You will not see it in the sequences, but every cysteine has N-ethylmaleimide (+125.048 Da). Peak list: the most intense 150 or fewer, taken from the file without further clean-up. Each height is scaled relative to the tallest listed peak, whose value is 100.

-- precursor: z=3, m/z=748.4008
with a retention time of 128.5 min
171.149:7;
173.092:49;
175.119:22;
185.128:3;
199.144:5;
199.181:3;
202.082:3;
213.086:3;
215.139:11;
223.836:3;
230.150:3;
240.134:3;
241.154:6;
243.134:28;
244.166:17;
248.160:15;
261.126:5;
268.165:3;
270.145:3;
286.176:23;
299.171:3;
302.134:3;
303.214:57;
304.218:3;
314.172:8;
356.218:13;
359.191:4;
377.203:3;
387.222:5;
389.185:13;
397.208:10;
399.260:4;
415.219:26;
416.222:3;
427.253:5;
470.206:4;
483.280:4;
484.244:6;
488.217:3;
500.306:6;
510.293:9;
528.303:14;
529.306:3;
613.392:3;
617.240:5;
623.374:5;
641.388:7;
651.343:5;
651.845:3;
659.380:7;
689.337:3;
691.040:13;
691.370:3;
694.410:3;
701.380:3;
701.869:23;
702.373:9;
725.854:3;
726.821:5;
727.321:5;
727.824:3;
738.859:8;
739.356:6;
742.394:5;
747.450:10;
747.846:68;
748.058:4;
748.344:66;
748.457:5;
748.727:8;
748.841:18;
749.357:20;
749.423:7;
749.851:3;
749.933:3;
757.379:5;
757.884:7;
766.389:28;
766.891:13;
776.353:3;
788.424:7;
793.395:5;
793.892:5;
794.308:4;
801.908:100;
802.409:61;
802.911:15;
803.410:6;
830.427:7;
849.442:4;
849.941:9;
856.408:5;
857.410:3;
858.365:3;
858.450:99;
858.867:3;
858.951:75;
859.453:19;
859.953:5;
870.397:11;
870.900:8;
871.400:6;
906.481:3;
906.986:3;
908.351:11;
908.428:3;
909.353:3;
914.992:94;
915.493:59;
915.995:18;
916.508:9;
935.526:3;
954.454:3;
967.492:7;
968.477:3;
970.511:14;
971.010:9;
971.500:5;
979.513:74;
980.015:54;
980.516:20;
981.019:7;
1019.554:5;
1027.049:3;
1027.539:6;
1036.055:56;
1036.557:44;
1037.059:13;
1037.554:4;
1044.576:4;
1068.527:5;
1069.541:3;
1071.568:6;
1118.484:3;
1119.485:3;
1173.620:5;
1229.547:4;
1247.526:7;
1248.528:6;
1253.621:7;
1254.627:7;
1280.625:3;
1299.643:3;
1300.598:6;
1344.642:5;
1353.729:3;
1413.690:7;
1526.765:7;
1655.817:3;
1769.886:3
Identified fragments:
175.119	y1
303.214	y2
659.380	y5
788.424	y6
1044.576	y8
1173.620	y9
651.343	y10++
701.869	y11++
766.389	y12++
801.908	y13++
858.450	y14++
914.992	y15++
979.513	y16++
1036.055	y17++
691.040	y17+++
1071.568	y18++
173.092	b2
286.176	b3
415.219	b4
528.303	b5
641.388	b6
757.379	y12-H2O++
793.395	y13-NH3++
849.442	y14-H2O++
849.941	y14-NH3++
906.481	y15-NH3++
970.511	y16-H2O++
1027.049	y17-H2O++
268.165	b3-H2O
397.208	b4-H2O
510.293	b5-H2O
623.374	b6-H2O
694.410	b7-H2O
387.222	a4
500.306	a5
613.392	a6
742.394	p-H2O+++
185.128	int. AL
215.139	int. LE-CO
243.134	int. LE
302.134	int. AET
314.172	int. ALE
356.218	int. LEL
427.253	int. ALEL
304.218	y2 isotope
416.222	b4 isotope
529.306	b5 isotope
651.845	y10++ isotope
691.370	y17+++ isotope
702.373	y11++ isotope
757.884	y12-H2O++ isotope
766.891	y12++ isotope
793.892	y13-NH3++ isotope
802.409	y13++ isotope
802.911	y13++ 2nd isotope
803.410	y13++ 3rd isotope
858.951	y14++ isotope
859.453	y14++ 2nd isotope
859.953	y14++ 3rd isotope
906.986	y15-NH3++ isotope
915.493	y15++ isotope
915.995	y15++ 2nd isotope
971.010	y16-H2O++ isotope
980.015	y16++ isotope
980.516	y16++ 2nd isotope
981.019	y16++ 3rd isotope
1036.557	y17++ isotope
1037.059	y17++ 2nd isotope
1037.554	y17++ 3rd isotope
Putative IDs: {"TALELLAETQEQKEQLDKR": "very strong, 99%"}
Modified residues: none
Chemical formula: C95H163N27O35
Precursor error: +0.0 ppm
Species: Drosophila melanogaster
Measured neutral mass: 2242.181 Da

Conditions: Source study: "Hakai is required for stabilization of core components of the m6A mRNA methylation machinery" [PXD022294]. The sample is from Drosophila melanogaster. Experimental condition: strain: S2R+; material: cells; genotype: control knockdown (lacZ dsRNA). The enzyme used for digestion was trypsin. Spectra from Q Exactive Plus, fragmentation method HCD.